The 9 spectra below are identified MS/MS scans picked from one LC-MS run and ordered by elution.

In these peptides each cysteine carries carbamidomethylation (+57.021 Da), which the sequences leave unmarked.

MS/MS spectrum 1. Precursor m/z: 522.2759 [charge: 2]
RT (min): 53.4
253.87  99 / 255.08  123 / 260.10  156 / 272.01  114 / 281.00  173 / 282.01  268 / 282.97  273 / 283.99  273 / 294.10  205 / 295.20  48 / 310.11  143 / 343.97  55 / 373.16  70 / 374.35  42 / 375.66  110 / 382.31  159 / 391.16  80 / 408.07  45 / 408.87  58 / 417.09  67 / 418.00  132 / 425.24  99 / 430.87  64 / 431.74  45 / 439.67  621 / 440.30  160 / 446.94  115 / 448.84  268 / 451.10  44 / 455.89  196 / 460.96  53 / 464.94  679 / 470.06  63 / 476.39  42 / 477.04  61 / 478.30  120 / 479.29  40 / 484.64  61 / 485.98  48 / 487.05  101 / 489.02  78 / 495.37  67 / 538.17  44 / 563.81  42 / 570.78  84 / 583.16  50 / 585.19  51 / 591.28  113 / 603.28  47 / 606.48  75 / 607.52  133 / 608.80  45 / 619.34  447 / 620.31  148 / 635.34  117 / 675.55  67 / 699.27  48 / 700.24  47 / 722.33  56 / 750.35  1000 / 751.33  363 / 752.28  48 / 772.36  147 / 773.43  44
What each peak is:
y2: 294.10
y3: 425.24
y4: 538.17
y6: 772.36
y7^2+: 464.94
b2: 272.01
b5: 619.34
b6: 750.35
b7^2+: 439.67
b2-NH3: 255.08
a5: 591.28
a6: 722.33
b5 iso1: 620.31
b6 iso1: 751.33
y6 iso1: 773.43
Proposed sequence: DRPHLMKF
Match probability: 0.99
Formula: C47H74N14O11S
Theoretical neutral mass: 1042.5382 Da

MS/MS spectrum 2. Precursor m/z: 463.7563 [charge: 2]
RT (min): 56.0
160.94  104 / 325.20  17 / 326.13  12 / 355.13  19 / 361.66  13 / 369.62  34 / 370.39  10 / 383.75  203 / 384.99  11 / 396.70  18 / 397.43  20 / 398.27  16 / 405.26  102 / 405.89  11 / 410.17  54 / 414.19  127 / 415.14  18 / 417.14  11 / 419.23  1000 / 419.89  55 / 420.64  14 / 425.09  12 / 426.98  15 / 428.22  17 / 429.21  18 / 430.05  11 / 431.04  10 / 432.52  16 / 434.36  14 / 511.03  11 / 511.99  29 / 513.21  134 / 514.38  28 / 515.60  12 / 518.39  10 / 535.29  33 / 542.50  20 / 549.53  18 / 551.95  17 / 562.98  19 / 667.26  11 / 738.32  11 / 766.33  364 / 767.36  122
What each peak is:
y2: 160.94
y5: 414.19
b5: 513.21
b8: 766.33
b8^2+: 383.75
b9^2+: 419.23
b9-H2O^2+: 410.17
y5 iso1: 415.14
b5 iso1: 514.38
b8 iso1: 767.36
Proposed sequence: DIRGAPGVAA
Match probability: 0.99
Formula: C39H67N13O13
Theoretical neutral mass: 925.4981 Da

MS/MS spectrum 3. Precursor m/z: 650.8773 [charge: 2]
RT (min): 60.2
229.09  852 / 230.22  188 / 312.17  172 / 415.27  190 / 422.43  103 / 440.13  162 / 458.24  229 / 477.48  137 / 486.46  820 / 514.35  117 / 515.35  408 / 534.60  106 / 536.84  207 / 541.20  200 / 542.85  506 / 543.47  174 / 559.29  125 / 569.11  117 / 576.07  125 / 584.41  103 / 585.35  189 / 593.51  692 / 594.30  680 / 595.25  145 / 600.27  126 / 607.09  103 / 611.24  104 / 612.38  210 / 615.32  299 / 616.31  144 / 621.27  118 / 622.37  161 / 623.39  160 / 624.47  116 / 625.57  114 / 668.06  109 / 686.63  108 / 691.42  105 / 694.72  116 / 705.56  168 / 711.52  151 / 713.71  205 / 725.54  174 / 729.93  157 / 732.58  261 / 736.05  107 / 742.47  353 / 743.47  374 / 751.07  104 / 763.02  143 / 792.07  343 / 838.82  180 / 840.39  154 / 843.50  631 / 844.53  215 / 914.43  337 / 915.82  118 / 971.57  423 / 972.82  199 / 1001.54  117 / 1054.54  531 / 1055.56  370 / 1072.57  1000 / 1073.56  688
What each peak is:
y2: 229.09
y5: 515.35
y7: 742.47
y8: 843.50
y8^2+: 422.43
y10: 971.57
y10^2+: 486.46
y11^2+: 542.85
y12^2+: 593.51
b5: 458.24
b6: 559.29
b10: 1001.54
b11: 1072.57
b3-H2O: 312.17
b5-H2O: 440.13
b6-H2O: 541.20
b11-H2O: 1054.54
y9 or b9: 914.43
y8 iso1: 844.53
b11-H2O iso1: 1055.56
b11 iso1: 1073.56
Proposed sequence: DTLGATVKKSAPL
Match probability: 0.99
Formula: C57H101N15O19
Theoretical neutral mass: 1299.7398 Da

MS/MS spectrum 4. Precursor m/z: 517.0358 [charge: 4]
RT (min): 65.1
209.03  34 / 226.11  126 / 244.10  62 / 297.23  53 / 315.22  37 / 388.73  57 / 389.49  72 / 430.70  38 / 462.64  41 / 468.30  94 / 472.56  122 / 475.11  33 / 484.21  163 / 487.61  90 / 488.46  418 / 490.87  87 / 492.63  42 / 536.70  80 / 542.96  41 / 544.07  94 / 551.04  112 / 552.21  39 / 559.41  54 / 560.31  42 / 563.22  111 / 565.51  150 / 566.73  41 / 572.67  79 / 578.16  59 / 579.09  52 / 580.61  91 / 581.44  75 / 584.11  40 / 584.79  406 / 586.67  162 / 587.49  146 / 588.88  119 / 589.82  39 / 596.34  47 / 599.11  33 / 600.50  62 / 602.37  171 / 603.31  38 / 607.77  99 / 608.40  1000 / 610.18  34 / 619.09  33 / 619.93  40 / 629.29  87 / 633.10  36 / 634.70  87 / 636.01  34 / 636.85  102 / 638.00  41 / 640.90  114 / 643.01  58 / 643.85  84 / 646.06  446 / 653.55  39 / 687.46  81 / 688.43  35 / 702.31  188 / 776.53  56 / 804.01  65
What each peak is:
y5: 600.50
y6: 687.46
y10^2+: 588.88
y12^2+: 702.31
y14^2+: 804.01
y15^3+: 565.51
y16^3+: 584.79
y17^3+: 608.40
b2: 244.10
b3: 315.22
b10^2+: 488.46
b2-H2O: 226.11
y6 iso1: 688.43
Proposed sequence: DKAGSGM[+15.9949]ILSRFVSPRSIK
Match probability: 0.99
Formula: C89H153N27O27S
Theoretical neutral mass: 2064.1150 Da

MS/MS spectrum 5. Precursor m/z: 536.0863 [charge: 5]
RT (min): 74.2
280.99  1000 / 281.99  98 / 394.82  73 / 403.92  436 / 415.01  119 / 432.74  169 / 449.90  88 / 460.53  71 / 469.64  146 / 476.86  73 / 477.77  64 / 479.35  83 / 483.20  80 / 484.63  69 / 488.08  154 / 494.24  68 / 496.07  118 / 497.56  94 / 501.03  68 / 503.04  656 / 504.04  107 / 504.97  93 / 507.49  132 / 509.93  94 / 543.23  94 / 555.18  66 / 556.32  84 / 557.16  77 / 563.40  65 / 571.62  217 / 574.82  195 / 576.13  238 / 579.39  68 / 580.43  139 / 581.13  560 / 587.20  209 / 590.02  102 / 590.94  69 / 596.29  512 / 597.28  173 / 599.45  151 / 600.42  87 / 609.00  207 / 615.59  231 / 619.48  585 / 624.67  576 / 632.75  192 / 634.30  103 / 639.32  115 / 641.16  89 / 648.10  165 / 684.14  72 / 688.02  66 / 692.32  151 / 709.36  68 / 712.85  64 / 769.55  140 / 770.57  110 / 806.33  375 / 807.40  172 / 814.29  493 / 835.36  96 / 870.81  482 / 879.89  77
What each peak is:
y5: 596.29
y6: 709.36
y7: 806.33
y7^2+: 403.92
y11^2+: 648.10
b7: 814.29
b15^2+: 870.81
b16^3+: 624.67
b10^2+ or y10^2+: 599.45
y6-NH3 or b12^2+: 692.32
y5 iso1: 597.28
y7 iso1: 807.40
Proposed sequence: DSMTHLERKVNAPFIMPIASKYK
Match probability: 0.90
Formula: C120H194N32O33S2
Theoretical neutral mass: 2675.3927 Da

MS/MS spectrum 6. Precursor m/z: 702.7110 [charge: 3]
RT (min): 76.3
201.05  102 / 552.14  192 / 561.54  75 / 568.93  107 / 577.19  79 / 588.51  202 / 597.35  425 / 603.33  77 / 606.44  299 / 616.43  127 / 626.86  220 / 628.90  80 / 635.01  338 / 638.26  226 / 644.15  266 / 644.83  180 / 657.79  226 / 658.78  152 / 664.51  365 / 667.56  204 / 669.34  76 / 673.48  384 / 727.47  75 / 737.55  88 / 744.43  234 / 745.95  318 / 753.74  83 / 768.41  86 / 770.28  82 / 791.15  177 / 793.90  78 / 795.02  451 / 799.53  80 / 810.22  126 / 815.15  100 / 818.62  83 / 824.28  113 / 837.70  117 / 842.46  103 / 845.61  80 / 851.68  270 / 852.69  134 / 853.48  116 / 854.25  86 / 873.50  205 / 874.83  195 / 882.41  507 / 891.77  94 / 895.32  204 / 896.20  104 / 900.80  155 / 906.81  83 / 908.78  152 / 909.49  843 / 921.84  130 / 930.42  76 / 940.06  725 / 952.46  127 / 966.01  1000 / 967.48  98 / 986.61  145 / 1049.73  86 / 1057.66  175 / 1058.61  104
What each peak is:
y7: 744.43
y8: 873.50
y9: 986.61
y10: 1057.66
y12^2+: 628.90
y15^2+: 810.22
y17^2+: 882.41
y18^3+: 626.86
y19^3+: 664.51
b15^2+: 824.28
b18^2+: 966.01
y7-NH3: 727.47
y18-H2O^2+: 930.42
b7-H2O: 669.34
b15-H2O^2+: 815.15
a2 or b4^2+: 201.05
y6 or b6: 616.43
y14^2+ or b14^2+: 745.95
y10 iso1: 1058.61
Proposed sequence: DIDGSKAYAKALEQRGIISA
Match probability: 0.99
Formula: C91H152N26O31
Theoretical neutral mass: 2105.1117 Da

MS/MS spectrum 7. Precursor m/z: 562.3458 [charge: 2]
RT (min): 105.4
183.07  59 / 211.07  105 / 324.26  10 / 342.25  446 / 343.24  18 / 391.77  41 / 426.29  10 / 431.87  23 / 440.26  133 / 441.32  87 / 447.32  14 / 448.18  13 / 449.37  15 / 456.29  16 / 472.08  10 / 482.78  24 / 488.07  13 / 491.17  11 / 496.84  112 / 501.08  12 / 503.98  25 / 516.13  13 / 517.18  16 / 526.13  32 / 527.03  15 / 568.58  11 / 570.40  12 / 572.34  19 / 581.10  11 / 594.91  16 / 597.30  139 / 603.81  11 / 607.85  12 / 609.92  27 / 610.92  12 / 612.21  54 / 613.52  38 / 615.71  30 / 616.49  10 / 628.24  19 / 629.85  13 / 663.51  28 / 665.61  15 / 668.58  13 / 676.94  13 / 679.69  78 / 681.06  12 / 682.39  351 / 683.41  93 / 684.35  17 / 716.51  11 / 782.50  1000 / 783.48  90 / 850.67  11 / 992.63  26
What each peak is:
y3: 342.25
y4: 441.32
b6: 683.41
b7: 782.50
b7^2+: 391.77
b8^2+: 440.26
b9: 992.63
b9^2+: 496.84
b6 iso1: 684.35
b7 iso1: 783.48
Proposed sequence: DRALNIVPIL
Match probability: 0.99
Formula: C51H90N14O14
Theoretical neutral mass: 1122.6761 Da

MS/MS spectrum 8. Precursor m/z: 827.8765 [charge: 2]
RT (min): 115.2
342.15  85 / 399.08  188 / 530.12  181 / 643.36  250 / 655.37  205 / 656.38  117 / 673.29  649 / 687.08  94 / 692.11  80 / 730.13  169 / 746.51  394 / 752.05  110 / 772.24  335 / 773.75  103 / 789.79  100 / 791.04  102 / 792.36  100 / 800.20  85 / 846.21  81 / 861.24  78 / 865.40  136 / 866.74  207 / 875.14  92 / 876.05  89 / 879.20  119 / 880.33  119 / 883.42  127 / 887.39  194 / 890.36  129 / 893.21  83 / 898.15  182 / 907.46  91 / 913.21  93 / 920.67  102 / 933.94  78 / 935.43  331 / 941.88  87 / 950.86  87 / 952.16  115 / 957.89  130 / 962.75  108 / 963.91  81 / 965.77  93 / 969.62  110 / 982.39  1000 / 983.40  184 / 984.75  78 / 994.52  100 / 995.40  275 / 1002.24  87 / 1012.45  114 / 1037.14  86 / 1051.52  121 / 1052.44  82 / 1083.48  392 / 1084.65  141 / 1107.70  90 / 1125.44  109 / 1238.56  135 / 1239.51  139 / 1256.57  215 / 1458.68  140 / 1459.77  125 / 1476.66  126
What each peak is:
y2: 342.15
y3: 399.08
y4: 530.12
y5: 643.36
y6: 772.24
y8: 982.39
y9: 1083.48
b6: 673.29
b8: 883.42
b9: 1012.45
b10: 1125.44
b11: 1256.57
b13: 1476.66
b8-H2O: 865.40
b9-H2O: 994.52
b9-NH3: 995.40
b11-H2O: 1238.56
b11-NH3: 1239.51
b13-H2O: 1458.68
y8 iso1: 983.40
y9 iso1: 1084.65
b13-H2O iso1: 1459.77
Proposed sequence: DLQTNTPIELMGYC
Match probability: 0.99
Formula: C70H111N17O25S2
Theoretical neutral mass: 1653.7378 Da

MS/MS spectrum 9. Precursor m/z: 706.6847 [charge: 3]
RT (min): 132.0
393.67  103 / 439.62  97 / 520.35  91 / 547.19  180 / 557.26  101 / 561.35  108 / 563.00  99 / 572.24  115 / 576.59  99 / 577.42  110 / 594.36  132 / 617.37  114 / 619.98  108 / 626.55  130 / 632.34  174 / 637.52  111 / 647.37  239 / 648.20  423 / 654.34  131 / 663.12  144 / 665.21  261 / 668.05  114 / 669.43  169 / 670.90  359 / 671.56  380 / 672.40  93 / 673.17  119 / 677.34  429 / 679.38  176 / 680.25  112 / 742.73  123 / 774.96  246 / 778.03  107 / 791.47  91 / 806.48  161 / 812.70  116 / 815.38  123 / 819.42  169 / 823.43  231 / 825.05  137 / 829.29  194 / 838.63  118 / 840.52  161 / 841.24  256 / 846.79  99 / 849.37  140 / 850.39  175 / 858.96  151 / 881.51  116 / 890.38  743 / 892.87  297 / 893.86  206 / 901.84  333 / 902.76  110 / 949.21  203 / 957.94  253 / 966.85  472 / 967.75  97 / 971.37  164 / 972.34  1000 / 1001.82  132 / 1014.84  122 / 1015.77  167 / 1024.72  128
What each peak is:
y10^2+: 561.35
y17^2+: 901.84
y18^2+: 966.85
b6: 547.19
b9: 850.39
b12^2+: 619.98
b16^2+: 840.52
b17^2+: 890.38
Proposed sequence: DAESSGVFGFLQALEKVYSA
Match probability: 0.99
Formula: C96H144N22O32
Theoretical neutral mass: 2117.0317 Da

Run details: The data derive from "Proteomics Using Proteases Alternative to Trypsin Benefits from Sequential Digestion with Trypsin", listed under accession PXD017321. Material from Schizosaccharomyces pombe OY26 was analysed. Sample details: strain: oy26; material: whole cell lysate; extract: in-gel digest with AspN. The proteins underwent Asp-N digestion. MS instrument: LTQ Orbitrap Elite | fragmentation: CID. Fragment m/z values are accurate only to about 0.5.